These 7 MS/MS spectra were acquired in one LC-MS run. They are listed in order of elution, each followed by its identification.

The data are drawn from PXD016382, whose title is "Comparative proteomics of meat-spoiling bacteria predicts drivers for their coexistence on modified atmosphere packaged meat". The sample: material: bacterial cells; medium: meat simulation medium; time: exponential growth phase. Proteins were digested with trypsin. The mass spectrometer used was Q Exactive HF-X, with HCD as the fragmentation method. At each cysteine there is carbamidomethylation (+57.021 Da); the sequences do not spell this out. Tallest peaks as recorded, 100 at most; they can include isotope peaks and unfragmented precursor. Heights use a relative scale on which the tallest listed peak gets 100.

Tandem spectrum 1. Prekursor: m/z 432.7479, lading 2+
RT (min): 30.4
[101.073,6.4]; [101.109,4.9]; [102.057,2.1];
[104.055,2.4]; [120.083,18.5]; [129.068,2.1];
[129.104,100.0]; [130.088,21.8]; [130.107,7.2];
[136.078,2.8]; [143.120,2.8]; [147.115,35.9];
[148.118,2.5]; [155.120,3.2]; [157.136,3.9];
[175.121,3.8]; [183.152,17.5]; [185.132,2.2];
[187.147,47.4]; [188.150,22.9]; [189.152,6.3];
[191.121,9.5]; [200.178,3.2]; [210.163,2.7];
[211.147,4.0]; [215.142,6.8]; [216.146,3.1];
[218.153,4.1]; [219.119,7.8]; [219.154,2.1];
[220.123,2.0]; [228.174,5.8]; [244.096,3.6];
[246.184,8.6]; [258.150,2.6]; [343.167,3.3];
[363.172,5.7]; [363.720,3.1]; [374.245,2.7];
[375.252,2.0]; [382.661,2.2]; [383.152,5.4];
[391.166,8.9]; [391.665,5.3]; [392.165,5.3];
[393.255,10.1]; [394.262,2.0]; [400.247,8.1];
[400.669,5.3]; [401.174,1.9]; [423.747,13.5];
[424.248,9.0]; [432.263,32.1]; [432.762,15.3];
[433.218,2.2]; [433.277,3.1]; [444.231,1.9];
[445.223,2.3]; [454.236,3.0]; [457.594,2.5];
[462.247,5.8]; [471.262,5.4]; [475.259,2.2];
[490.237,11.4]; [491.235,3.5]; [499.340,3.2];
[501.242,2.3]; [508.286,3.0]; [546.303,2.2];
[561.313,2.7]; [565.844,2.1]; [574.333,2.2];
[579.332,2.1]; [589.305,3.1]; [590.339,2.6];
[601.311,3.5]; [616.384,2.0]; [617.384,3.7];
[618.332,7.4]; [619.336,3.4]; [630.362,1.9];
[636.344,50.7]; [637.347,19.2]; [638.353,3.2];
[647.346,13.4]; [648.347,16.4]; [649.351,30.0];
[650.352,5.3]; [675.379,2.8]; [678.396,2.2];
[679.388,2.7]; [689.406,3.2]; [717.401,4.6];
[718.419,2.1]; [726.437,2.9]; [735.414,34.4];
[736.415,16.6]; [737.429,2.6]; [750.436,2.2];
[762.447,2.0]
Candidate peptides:
1. QVFDAKR isolated at M+1, 90%
Matched intensity: 23%
Protein match: DNA polymerase I (polA, A0AAW9K2K1)
Organism: Carnobacterium maltaromaticum
Precursor neutral mass: 863.481 Da (M+1 peak)
Residues whose order the peaks leave open: F3-D4, A5-K6
Annotation:
a1	101.073
immonium F	120.083
y1	175.121
y3	374.245
y4-H2O	471.262
b4	490.237
y5-H2O	618.332
y5-H2O isotope	619.336
y5	636.344
y5 isotope	637.347
y5 2nd isotope	638.353
y6-H2O	717.401
y6	735.414
y6 isotope	736.415

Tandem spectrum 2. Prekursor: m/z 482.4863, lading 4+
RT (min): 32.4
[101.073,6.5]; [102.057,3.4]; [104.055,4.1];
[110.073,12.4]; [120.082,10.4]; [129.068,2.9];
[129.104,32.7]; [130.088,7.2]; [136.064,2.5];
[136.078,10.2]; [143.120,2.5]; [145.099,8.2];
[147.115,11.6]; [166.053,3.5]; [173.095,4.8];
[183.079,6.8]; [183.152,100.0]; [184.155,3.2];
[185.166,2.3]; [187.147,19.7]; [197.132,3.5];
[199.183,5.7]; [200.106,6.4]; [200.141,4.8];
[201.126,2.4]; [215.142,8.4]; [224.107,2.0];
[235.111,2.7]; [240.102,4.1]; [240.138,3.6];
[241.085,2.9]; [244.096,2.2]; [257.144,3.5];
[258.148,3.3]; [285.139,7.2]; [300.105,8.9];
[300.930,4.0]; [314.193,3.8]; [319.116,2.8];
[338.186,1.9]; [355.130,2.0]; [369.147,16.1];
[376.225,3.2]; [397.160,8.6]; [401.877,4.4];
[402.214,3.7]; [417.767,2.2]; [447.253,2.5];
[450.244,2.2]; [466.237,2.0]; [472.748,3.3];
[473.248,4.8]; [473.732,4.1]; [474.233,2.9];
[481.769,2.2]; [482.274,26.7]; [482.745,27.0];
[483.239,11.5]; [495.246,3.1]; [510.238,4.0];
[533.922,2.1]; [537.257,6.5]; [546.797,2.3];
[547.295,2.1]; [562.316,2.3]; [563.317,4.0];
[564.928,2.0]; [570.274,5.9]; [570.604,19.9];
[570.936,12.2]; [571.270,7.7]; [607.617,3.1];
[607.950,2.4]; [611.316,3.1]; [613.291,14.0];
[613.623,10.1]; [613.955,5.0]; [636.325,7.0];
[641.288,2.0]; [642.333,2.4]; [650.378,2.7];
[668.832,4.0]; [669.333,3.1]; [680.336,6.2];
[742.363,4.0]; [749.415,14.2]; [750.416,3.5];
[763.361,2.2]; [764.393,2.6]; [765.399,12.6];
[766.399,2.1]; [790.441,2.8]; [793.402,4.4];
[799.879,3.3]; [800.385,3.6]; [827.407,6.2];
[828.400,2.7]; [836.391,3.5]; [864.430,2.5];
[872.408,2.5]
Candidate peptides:
1. AQQDFDEKKAEEMTQK isolated at M+1, 90%
Matched intensity: 19%
Protein match: Signal recognition particle protein (ffh, A0AAW9K3P2)
Organism: Carnobacterium maltaromaticum
Precursor neutral mass: 1925.916 Da (M+1 peak)
Residues whose order the peaks leave open: A1-Q2, A10-M13, T14-Q15
Annotation:
immonium Q	101.073
immonium E	102.057
immonium M	104.055
immonium F	120.082
y1-H2O	129.104
y1-NH3	130.088
y1	147.115
b2-NH3	183.079
b2	200.106
y3	376.225
y12+++	495.246
b9-NH3++	537.257
y9++	546.797
y9++ isotope	547.295
y10++	611.316
y11++	668.832
y11++ isotope	669.333
y12++	742.363
y13++	799.879
y13++ isotope	800.385
y7	836.391

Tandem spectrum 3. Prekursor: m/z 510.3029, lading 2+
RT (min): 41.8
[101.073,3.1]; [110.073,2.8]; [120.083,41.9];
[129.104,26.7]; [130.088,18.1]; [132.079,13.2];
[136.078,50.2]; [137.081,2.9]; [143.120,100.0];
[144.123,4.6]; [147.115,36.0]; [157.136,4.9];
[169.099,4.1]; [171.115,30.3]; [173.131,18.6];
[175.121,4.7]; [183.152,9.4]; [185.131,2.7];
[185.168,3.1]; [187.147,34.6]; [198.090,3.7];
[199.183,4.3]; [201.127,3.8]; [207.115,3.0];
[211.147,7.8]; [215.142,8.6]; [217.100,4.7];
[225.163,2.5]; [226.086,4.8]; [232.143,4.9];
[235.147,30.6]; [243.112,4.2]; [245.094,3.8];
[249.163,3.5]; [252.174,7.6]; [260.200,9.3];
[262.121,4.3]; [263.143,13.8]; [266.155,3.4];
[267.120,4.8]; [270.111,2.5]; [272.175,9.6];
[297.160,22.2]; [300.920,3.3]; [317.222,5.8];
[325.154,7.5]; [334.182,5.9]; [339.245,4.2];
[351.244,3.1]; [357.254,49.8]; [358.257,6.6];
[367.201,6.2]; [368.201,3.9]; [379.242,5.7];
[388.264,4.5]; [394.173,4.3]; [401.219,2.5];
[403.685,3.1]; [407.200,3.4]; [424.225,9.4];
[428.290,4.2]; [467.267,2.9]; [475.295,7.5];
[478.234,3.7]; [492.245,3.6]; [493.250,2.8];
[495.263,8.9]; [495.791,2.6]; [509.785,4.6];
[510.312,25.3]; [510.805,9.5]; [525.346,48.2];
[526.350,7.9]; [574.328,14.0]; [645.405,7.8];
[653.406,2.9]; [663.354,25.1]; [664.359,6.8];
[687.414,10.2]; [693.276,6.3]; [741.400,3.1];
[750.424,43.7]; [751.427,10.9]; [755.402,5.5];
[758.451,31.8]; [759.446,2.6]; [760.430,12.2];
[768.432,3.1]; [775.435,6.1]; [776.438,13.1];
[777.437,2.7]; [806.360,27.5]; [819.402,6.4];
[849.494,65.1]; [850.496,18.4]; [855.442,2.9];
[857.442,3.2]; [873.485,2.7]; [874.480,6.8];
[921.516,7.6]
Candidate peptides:
1. GLVD[-18.0106]GAPAPIK, 90%
Matched intensity: 52%
Protein match: Large ribosomal subunit protein bL12 (rplL, A0AAW9K7U4)
Organism: Carnobacterium maltaromaticum
Precursor neutral mass: 1018.591 Da
Residues whose order the peaks leave open: G1-L2
Annotation:
y1-H2O	129.104
y1-NH3	130.088
a2	143.120
a2 isotope	144.123
y1	147.115
internal AP	169.099
b2	171.115
internal PI-CO	183.152
internal PI	211.147
internal D[-18.0106]GA	226.086
b3-H2O	252.174
y2	260.200
internal PAP	266.155
internal GAPA	297.160
internal VD[-18.0106]GA	325.154
y3-H2O	339.245
y3	357.254
y3 isotope	358.257
b4	367.201
internal PAPI	379.242
b5	424.225
y4	428.290
a6	467.267
b6	495.263
y5	525.346
y5 isotope	526.350
y7	653.406
b8	663.354
b8 isotope	664.359
y8	750.424
y8 isotope	751.427
y9	849.494
y9 isotope	850.496

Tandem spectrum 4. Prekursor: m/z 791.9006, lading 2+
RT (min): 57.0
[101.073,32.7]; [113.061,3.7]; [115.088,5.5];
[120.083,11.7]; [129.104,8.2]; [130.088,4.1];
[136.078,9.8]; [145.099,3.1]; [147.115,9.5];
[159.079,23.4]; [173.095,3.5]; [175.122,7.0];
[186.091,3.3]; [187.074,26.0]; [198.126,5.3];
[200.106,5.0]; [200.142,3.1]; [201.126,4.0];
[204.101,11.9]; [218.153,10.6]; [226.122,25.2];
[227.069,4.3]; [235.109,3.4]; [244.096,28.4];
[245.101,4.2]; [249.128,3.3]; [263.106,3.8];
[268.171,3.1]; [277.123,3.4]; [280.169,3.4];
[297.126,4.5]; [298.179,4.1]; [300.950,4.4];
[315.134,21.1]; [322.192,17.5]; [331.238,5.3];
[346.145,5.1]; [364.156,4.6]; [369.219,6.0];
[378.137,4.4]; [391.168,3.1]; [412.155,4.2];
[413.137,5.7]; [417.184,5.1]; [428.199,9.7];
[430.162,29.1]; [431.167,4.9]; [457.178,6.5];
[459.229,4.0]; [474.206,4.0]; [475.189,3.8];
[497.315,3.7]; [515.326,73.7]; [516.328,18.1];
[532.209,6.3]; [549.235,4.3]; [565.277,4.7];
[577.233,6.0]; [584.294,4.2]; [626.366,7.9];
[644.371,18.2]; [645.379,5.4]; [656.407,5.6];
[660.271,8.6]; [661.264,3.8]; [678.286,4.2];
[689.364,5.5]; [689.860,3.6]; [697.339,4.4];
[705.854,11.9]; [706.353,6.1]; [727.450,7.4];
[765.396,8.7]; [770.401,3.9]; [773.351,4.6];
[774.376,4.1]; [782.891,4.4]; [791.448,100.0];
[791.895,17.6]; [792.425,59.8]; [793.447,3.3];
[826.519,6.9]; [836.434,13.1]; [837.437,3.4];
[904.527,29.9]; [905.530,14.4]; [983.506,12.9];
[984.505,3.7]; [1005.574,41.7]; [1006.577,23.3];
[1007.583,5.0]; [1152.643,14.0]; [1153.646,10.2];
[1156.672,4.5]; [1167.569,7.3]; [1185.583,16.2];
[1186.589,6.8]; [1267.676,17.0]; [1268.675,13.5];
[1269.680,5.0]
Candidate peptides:
1. DAQDFTIFEPSLAK isolated at M+1, 90%
Matched intensity: 56%
Protein match: Metal-dependent carboxypeptidase (RAK27_17710, A0AAW9K7C6)
Organism: Carnobacterium maltaromaticum
Precursor neutral mass: 1581.787 Da (M+1 peak)
Residues whose order the peaks leave open: D1-A2, I7-F8, P10-S11
Annotation:
immonium Q	101.073
immonium F	120.083
y1-H2O	129.104
y1-NH3	130.088
y1	147.115
a2	159.079
b2	187.074
internal AQ	200.106
y2-H2O	200.142
y2-NH3	201.126
y2	218.153
internal DF-CO	235.109
internal QD	244.096
internal QD isotope	245.101
internal FT	249.128
internal DF	263.106
internal FE	277.123
internal PSL-H2O	280.169
b3-H2O	297.126
internal PSL	298.179
b3	315.134
y3	331.238
internal DFT-H2O	346.145
internal DFT	364.156
internal PSLA	369.219
internal QDF	391.168
b4-H2O	412.155
b4-NH3	413.137
b4	430.162
b4 isotope	431.167
y5-H2O	497.315
y5	515.326
y5 isotope	516.328
a5	549.235
b5	577.233
y6	644.371
y6 isotope	645.379
b6-H2O	660.271
b6	678.286
y12-H2O++	689.364
y12-H2O++ isotope	689.860
b7-H2O	773.351
precursor-NH3++	782.891
y8	904.527
y8 isotope	905.530
y9	1005.574
y9 isotope	1006.577
y9 2nd isotope	1007.583
y10	1152.643
y10 isotope	1153.646
y11	1267.676
y11 isotope	1268.675
y11 2nd isotope	1269.680

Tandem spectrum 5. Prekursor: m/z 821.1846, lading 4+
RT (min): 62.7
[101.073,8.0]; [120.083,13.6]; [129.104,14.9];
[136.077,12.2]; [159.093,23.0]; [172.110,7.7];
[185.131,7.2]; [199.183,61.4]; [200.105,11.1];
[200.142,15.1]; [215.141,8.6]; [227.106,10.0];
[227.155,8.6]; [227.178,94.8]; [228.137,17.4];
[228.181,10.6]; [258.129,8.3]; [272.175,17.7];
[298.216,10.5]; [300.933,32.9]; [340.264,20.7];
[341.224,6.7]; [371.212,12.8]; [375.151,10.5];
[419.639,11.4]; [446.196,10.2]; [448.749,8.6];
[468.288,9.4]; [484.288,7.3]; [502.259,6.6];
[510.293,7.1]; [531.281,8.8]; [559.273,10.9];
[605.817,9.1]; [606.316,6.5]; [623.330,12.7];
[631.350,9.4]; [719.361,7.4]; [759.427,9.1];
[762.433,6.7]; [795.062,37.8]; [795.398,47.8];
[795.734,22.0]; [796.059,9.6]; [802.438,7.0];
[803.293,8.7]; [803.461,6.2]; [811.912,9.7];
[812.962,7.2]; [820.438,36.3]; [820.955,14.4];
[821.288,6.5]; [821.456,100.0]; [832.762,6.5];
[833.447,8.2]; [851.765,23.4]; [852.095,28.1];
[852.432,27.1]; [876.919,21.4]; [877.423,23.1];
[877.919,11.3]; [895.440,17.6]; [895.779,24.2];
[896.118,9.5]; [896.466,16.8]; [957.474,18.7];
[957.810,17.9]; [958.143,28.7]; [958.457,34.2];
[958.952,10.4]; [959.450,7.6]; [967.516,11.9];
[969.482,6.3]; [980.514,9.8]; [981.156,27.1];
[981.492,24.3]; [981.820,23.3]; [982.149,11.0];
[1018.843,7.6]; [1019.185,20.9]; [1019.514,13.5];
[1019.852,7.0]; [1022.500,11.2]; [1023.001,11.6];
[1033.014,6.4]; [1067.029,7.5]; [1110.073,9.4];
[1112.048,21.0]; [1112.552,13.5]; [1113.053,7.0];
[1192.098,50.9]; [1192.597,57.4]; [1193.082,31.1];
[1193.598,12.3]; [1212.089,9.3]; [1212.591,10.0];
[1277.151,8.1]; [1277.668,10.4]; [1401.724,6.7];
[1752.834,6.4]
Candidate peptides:
1. ILIAWMGLPEIKYPSDQDGWAHCLTIPR isolated at M+1, 99%
Matched intensity: 63%
Protein match: Sucrose-6-phosphate hydrolase (RAK27_02520, A0AAW9JPM2)
Organism: Carnobacterium maltaromaticum
Precursor neutral mass: 3280.709 Da (M+1 peak)
Residues whose order the peaks leave open: P9-I11, P14-D18, G19-W20, C23-I26, P27-R28
Annotation:
immonium Q	101.073
immonium Y	136.077
immonium W	159.093
internal IA	185.131
a2	199.183
internal LT	215.141
internal PE	227.106
b2	227.178
b2 isotope	228.181
y2	272.175
internal LIA	298.216
b3	340.264
y6-H2O++	371.212
internal WMG	375.151
y7++	448.749
internal PEIK	468.288
y10++	605.817
y10++ isotope	606.316
internal PEIKY	631.350
y6	759.427
y20+++	795.062
y20+++ isotope	795.398
y20+++ 2nd isotope	795.734
y21+++	832.762
y22+++	851.765
y22+++ isotope	852.095
y22+++ 2nd isotope	852.432
y15++	876.919
y15++ isotope	877.423
y15++ 2nd isotope	877.919
y23+++	895.440
y23+++ isotope	895.779
y23+++ 2nd isotope	896.118
y24+++	957.474
y24+++ isotope	957.810
y24+++ 2nd isotope	958.143
y16++	958.457
y16++ isotope	958.952
y16++ 2nd isotope	959.450
y8	967.516
y25+++	981.156
y25+++ isotope	981.492
y25+++ 2nd isotope	981.820
y25+++ 3rd isotope	982.149
y26+++	1018.843
y26+++ isotope	1019.185
y26+++ 2nd isotope	1019.514
y26+++ 3rd isotope	1019.852
y17++	1022.500
y17++ isotope	1023.001
y20++	1192.098
y20++ isotope	1192.597
y22++	1277.151
y15	1752.834

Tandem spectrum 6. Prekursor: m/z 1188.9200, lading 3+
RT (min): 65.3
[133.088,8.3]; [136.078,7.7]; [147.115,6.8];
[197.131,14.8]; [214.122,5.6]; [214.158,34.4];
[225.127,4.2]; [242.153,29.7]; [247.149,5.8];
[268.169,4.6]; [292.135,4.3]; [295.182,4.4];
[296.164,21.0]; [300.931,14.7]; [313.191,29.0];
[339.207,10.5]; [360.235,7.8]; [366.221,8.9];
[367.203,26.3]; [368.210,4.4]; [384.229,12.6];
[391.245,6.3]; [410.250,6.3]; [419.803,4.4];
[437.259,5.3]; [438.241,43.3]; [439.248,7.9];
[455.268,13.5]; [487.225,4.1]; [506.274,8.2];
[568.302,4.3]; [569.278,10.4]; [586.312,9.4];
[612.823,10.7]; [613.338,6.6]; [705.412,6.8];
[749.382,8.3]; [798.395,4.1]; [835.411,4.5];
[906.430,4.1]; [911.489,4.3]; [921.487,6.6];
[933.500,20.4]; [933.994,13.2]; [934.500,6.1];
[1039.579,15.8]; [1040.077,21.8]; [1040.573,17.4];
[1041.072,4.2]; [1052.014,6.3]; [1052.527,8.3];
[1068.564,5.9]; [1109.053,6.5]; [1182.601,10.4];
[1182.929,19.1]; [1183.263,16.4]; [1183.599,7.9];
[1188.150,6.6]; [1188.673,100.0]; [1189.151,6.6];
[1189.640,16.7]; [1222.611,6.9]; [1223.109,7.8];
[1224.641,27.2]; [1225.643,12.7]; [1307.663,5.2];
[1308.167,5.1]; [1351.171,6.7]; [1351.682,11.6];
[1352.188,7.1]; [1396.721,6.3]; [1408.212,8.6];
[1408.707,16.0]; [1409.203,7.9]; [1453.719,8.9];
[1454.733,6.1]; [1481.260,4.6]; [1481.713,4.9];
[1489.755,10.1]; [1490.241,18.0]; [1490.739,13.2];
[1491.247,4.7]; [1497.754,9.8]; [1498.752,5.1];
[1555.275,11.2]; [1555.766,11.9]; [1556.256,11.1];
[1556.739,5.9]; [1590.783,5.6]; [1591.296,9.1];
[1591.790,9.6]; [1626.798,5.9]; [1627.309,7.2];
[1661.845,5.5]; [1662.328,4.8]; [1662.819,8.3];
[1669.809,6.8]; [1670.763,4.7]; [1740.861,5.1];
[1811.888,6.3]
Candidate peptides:
1. QLAAAMYNSGIDIIYQAAGDTGN[+0.9840]GVFSEAKDIMK isolated at M+1, 90%
Matched intensity: 60%
Precursor neutral mass: 3563.738 Da (M+1 peak)
Residues whose order the peaks leave open: Q1-L2, G10-I11, D12-I14, Y15-Q16, G19-D20, G22-N23, G24-V25, S27-E28, A29-K30, I32-M33
Annotation:
immonium Y	136.078
y1	147.115
internal AAA	214.122
a2	214.158
b2-NH3	225.127
b2	242.153
internal VF	247.149
internal YQ	292.135
b3-H2O	295.182
b3-NH3	296.164
b3	313.191
b4-H2O	366.221
b4-NH3	367.203
b4-NH3 isotope	368.210
b4	384.229
y3	391.245
b5-H2O	437.259
b5-NH3	438.241
b5-NH3 isotope	439.248
b5	455.268
y4	506.274
b6-H2O	568.302
b6-NH3	569.278
b6	586.312
y11++	612.823
y6	705.412
b7	749.382
y16++	835.411
y18++	906.430
y8	921.487
y20++	1052.014
y9	1068.564
precursor-H2O+++	1182.601
precursor-H2O+++ isotope	1182.929
precursor-H2O+++ 2nd isotope	1183.263
precursor-H2O+++ 3rd isotope	1183.599
y23++	1222.611
y23++ isotope	1223.109
y11	1224.641
y11 isotope	1225.643
y25++	1307.663
y25++ isotope	1308.167
y26++	1351.171
y26++ isotope	1351.682
y26++ 2nd isotope	1352.188
y13	1396.721
y27++	1408.212
y27++ isotope	1408.707
y27++ 2nd isotope	1409.203
y28++	1489.755
y14	1497.754
y14 isotope	1498.752
y29++	1555.275
y29++ isotope	1555.766
y29++ 2nd isotope	1556.256
y30++	1590.783
y30++ isotope	1591.296
y30++ 2nd isotope	1591.790
y16	1669.809
y17	1740.861
y18	1811.888

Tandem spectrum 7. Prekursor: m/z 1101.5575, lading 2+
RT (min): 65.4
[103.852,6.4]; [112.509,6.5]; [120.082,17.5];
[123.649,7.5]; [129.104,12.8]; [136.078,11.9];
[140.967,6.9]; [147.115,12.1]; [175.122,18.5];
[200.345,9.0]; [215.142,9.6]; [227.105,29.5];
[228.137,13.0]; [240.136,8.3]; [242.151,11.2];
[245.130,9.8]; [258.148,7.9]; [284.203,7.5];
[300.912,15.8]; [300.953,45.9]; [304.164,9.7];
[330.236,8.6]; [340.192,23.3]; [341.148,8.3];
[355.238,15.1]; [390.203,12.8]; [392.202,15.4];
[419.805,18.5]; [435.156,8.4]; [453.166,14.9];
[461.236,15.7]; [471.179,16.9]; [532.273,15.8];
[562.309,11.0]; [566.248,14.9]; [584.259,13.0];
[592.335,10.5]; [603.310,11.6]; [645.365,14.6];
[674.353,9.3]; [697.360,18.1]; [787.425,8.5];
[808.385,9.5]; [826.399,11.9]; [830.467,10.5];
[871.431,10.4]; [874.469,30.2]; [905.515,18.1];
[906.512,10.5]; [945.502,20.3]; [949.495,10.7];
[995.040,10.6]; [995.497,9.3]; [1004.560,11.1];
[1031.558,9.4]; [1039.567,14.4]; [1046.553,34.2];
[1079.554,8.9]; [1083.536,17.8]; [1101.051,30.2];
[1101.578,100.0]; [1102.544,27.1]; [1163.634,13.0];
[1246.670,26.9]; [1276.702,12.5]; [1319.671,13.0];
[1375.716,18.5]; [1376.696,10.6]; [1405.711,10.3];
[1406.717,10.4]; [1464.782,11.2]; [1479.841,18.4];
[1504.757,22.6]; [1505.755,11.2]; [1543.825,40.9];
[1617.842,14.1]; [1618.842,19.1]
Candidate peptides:
1. EDPEILEESLTASLQEIER isolated at M+1, 99%
Matched intensity: 31%
Protein match: Signal transduction histidine-protein kinase ArlS (RAK27_06565, A0AAW9JXS8)
Organism: Carnobacterium maltaromaticum
Precursor neutral mass: 2201.100 Da (M+1 peak)
Residues whose order the peaks leave open: E1-E4, S9-L10, Q15-I17
Annotation:
y1	175.122
y2	304.164
internal PEI	340.192
b4-H2O	453.166
b4	471.179
b5-H2O	566.248
b5	584.259
y5	674.353
y6	787.425
b7-H2O	808.385
b7	826.399
y7	874.469
y8	945.502
y9	1046.553
precursor++	1101.051
y11	1246.670
y12	1375.716
y13	1504.757
y13 isotope	1505.755
y14	1617.842
y14 isotope	1618.842